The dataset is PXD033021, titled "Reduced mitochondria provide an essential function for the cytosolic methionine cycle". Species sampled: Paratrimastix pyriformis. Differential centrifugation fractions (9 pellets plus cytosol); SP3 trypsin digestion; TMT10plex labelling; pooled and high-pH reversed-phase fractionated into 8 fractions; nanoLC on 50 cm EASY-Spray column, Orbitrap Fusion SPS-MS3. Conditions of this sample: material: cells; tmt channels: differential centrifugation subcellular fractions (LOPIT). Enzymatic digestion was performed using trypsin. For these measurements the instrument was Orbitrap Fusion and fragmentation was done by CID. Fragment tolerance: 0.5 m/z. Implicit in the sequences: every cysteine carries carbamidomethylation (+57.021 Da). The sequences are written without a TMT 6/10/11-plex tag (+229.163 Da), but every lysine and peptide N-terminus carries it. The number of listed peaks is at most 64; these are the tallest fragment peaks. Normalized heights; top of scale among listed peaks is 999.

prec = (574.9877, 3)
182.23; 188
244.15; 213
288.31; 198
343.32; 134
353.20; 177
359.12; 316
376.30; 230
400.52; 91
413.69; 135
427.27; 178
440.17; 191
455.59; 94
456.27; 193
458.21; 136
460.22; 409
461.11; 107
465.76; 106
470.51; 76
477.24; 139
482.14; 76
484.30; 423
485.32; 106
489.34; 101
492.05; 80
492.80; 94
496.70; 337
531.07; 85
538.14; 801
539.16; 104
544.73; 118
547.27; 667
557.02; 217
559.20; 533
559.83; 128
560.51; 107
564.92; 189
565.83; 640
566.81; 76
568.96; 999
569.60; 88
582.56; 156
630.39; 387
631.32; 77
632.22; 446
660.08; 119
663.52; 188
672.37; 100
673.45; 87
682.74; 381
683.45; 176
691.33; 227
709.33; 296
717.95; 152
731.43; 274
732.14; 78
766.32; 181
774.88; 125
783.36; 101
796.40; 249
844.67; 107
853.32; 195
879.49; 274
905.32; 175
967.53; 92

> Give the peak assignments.
288.31: y2
359.12: y3
460.22: y4
461.11: y4 M+1
470.51: y9-H2O^2
496.70: b6^2
547.27: b7^2
559.20: y5
568.96: parent-H2O^3
630.39: y6
631.32: y6 M+1
632.22: b9^2
682.74: b10^2
731.43: y7
766.32: b4
774.88: b12^2
844.67: y8
879.49: b5

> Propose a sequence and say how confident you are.
DYEELLTAVTALR, 0.99

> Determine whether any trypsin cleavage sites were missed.
No missed sites.